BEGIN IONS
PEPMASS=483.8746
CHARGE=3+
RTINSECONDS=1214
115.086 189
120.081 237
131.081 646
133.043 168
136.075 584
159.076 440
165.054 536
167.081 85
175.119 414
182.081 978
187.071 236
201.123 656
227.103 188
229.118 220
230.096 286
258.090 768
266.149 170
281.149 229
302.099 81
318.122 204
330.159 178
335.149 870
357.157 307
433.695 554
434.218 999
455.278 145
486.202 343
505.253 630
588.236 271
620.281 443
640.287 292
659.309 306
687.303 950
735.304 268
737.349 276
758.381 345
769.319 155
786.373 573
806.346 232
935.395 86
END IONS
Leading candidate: SAPC(cam)VEADDAVC(cam)R, 0.99
Mods: carbamidomethylation on C4 and carbamidomethylation on C12 | Calculated mass: 1448.6024 Da | Error: -0.3 ppm | Explained intensity: 39% | Bonds covered: 9 of 12 | Source protein: Tumor necrosis factor receptor superfamily member 16 (NGFR, P08138) | Residues: 96-108 | Precursor neutral mass: 1448.602 Da
Annotated peaks: 131.08 a2, 133.04 imm. C(cam), 159.08 b2, 175.12 y1, 302.10 internal ADD, 318.12 y2-NH3, 335.15 y2, 357.16 internal PC(cam)V, 434.22 y3, 486.20 internal PC(cam)VE, 505.25 y4, 620.28 y5, 735.30 y6, 806.35 y7, 935.40 y8

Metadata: Origin (species): Homo sapiens. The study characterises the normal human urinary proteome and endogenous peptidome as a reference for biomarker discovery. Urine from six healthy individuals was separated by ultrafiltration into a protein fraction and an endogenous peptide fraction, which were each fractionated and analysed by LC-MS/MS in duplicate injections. Sample conditions: material: urine; clinical group: healthy; extract: protein fraction (ultrafiltration retentate, digested); fraction: fraction 3-5; method: LC-MS/MS, Q Exactive. How were the ions fragmented? By HCD.